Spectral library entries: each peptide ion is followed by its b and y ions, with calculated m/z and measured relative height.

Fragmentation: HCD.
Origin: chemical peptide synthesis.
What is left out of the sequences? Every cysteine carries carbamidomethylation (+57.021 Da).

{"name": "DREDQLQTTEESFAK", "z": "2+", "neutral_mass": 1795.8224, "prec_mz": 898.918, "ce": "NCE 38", "ions": {"147.113": [100.0, "y1"], "516.205": [71.0, "b4"], "218.150": [57.0, "y2"], "885.406": [55.0, "b7"], "644.263": [40.0, "b5"], "757.348": [38.0, "b6"], "1216.544": [28.0, "b10"], "452.250": [26.0, "y4"], "1345.587": [25.0, "b11"], "365.218": [24.0, "y3"], "1432.619": [20.0, "b12"], "1087.501": [17.0, "b9"], "986.454": [16.0, "b8"], "401.178": [13.0, "b3"], "581.293": [11.0, "y5"], "1579.687": [9.0, "b13"], "443.207": [8.0, "b7^2+"], "811.383": [7.0, "y7"], "912.431": [7.0, "y8"], "272.135": [6.0, "b2"], "493.731": [6.0, "b8^2+"], "710.336": [6.0, "y6"], "841.405": [4.0, "y14^2+"], "1153.573": [3.0, "y10"], "1650.724": [3.0, "b14"]}}

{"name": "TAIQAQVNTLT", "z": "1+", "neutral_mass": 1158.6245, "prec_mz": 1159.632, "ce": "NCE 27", "ions": {"712.399": [100.0, "b7"], "613.330": [69.0, "b6"], "485.272": [41.0, "b5"], "927.489": [40.0, "b9"], "414.235": [24.0, "b4"], "826.442": [16.0, "b8"], "1040.573": [15.0, "b10"], "286.176": [10.0, "b3"], "675.367": [10.0, "y6"], "874.463": [7.0, "y8"], "746.404": [6.0, "y7"], "987.547": [5.0, "y9"], "173.092": [4.0, "b2"], "448.240": [3.0, "y4"], "547.309": [2.0, "y5"]}}

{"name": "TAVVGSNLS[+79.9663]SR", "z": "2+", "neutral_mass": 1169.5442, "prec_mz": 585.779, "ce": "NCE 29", "ions": {"272.160": [100.0, "b3"], "173.092": [97.0, "b2"], "800.330": [91.0, "y7"], "899.398": [64.0, "y8"], "998.467": [18.0, "y9"], "262.151": [12.0, "y2"], "743.308": [12.0, "y6"], "371.229": [11.0, "b4"], "499.737": [9.0, "y9^2+"], "450.203": [8.0, "y8^2+"], "429.149": [6.0, "y3"], "175.119": [5.0, "y1"], "656.276": [4.0, "y5"], "428.250": [2.0, "b5"], "542.233": [2.0, "y4"]}}

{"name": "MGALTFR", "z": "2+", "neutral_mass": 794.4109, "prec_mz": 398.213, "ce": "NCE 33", "ions": {"664.378": [100.0, "y6"], "189.069": [26.0, "b2"], "423.235": [25.0, "y3"], "536.319": [22.0, "y4"], "607.356": [22.0, "y5"], "175.119": [14.0, "y1"], "260.106": [12.0, "b3"], "322.187": [5.0, "y2"]}}

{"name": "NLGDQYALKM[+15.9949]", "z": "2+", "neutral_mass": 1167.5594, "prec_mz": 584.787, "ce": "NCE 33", "ions": {"294.148": [100.0, "y2"], "941.440": [78.0, "y8"], "228.134": [69.0, "b2"], "166.053": [55.0, "y1"], "407.232": [44.0, "y3"], "478.269": [39.0, "y4"], "641.333": [26.0, "y5"], "769.391": [10.0, "y6"], "884.418": [10.0, "y7"], "285.156": [9.0, "b3"], "400.183": [7.0, "b4"], "527.766": [5.0, "y9^2+"], "528.241": [3.0, "b5"], "691.305": [2.0, "b6"], "1054.524": [2.0, "y9"], "762.342": [1.0, "b7"], "875.426": [1.0, "b8"]}}

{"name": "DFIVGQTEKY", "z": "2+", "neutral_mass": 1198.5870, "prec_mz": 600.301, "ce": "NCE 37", "ions": {"725.346": [100.0, "y6"], "310.176": [83.0, "y2"], "376.187": [44.0, "b3"], "182.081": [43.0, "y1"], "824.415": [41.0, "y7"], "263.103": [36.0, "b2"], "540.266": [34.0, "y4"], "439.219": [12.0, "y3"], "668.325": [7.0, "y5"], "475.255": [4.0, "b4"], "363.177": [3.0, "y6^2+"]}}

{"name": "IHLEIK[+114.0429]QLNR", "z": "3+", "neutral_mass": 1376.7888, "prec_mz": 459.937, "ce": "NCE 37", "ions": {"251.150": [100.0, "b2"], "530.305": [92.0, "y4"], "402.246": [71.0, "y3"], "175.119": [63.0, "y1"], "493.277": [53.0, "b4"], "289.162": [38.0, "y2"], "364.234": [34.0, "b3"], "772.442": [24.0, "y5"], "606.361": [14.0, "b5"], "885.526": [6.0, "y6"]}}

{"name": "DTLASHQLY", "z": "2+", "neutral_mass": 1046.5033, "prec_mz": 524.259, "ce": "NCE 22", "ions": {"866.437": [100.0, "b8"], "718.352": [86.0, "y6"], "182.081": [83.0, "y1"], "831.436": [57.0, "y7"], "217.082": [44.0, "b2"], "647.315": [43.0, "y5"], "416.222": [37.0, "y7^2+"], "753.353": [32.0, "b7"], "330.166": [21.0, "b3"], "401.203": [15.0, "b4"], "433.722": [15.0, "b8^2+"], "295.165": [8.0, "y2"], "377.180": [8.0, "b7^2+"], "560.283": [6.0, "y4"], "423.224": [3.0, "y3"], "466.745": [3.0, "y8^2+"], "625.294": [3.0, "b6"], "488.235": [1.0, "b5"]}}

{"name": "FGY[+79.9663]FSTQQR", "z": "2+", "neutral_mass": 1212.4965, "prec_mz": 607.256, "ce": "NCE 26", "ions": {"448.127": [100.0, "b3"], "619.316": [89.0, "y5"], "766.384": [88.0, "y6"], "1009.414": [42.0, "y7"], "1066.435": [42.0, "y8"], "532.284": [33.0, "y4"], "205.097": [31.0, "b2"], "533.721": [28.0, "y8^2+"], "595.195": [28.0, "b4"], "303.178": [23.0, "y2"], "431.236": [21.0, "y3"], "175.119": [15.0, "y1"], "682.227": [8.0, "b5"], "505.211": [6.0, "y7^2+"], "911.333": [4.0, "b7"], "1039.392": [3.0, "b8"], "783.275": [2.0, "b6"], "383.696": [1.0, "y6^2+"]}}